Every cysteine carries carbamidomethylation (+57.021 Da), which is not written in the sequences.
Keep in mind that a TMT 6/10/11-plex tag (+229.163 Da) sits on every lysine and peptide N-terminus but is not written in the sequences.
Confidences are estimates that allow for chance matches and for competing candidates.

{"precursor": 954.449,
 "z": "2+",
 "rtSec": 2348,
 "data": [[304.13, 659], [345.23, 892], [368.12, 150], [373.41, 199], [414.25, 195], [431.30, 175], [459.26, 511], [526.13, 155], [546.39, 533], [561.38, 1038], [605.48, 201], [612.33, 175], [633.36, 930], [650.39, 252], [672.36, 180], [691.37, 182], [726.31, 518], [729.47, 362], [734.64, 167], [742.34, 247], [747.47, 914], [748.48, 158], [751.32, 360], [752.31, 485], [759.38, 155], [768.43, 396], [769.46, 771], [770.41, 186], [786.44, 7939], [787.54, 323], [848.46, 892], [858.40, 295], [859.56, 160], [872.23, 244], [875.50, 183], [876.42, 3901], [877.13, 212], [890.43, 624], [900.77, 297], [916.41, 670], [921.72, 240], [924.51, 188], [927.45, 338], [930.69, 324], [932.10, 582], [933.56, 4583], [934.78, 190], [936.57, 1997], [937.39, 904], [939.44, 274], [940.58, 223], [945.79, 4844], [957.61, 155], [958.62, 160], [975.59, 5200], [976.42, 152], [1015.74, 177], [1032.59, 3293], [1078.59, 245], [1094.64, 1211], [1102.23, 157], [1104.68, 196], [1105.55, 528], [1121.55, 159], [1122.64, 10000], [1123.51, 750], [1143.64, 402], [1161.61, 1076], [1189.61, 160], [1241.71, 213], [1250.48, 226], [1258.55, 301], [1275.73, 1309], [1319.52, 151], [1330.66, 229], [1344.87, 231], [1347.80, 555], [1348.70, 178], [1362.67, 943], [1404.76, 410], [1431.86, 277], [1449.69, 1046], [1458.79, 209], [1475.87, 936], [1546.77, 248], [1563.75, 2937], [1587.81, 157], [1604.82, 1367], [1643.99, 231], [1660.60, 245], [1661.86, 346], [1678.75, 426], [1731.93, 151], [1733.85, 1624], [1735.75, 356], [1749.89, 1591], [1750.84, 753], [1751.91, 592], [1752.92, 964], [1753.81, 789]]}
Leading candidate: DNSSNEVFPQGAEER
Estimated probability: 99%
PTMs: only the fixed ones | Calculated mass: 1906.8860 Da | Protein match: Vezatin (VEZT, Q9HBM0) | Residues: 675-689 | Precursor neutral mass: 1906.883 Da | Order not shown by the fragments: P9-Q10
Peak identities:
b8 1122.64
y7 786.44
b7 975.59
precursor-H2O^2+ 945.79
y8 933.56
b6 876.42
y9 1032.59
y14 1563.75
b14 1733.85
b13 1604.82
y11 1275.73
a8 1094.64
y10 1161.61
y13 1449.69
y5 561.38
y12 1362.67
b12 1475.87
b4 633.36
b5 747.47
b1 345.23
a6 848.46
y7-NH3 769.46
b8 iso1 1123.51
y8-NH3 916.41
y2 304.13
b10 1347.80
b3 546.39
b8-NH3 1105.55
b2 459.26
b11 1404.76
y10-H2O 1143.64
y7-H2O 768.43
b5-H2O 729.47
y7 iso1 787.54
y11-NH3 1258.55
b6-H2O 858.40
y13-H2O 1431.86
y14-NH3 1546.77
b10-NH3 1330.66
b12-NH3 1458.79
a4 605.48
y7-NH3 iso1 770.41
b10 iso1 1348.70
a2 431.30
b5 iso1 748.48
b7 iso1 976.42

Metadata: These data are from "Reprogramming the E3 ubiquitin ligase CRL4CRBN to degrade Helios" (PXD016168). Species: Homo sapiens. Sample details: run type: fraction series; strain: Jurkat; material: cells; health: T-cell acute lymphoblastic leukemia cell line; time: 4 hours; tmt channels: vehicle (DMSO) x3, ALV1 1 µM, ALV2 1 µM; fraction: 19. The protease here was trypsin. Instrument used: Orbitrap Fusion Lumos. Fragmentation used: CID. Fragments were measured at unit resolution, so match them within 0.5 m/z.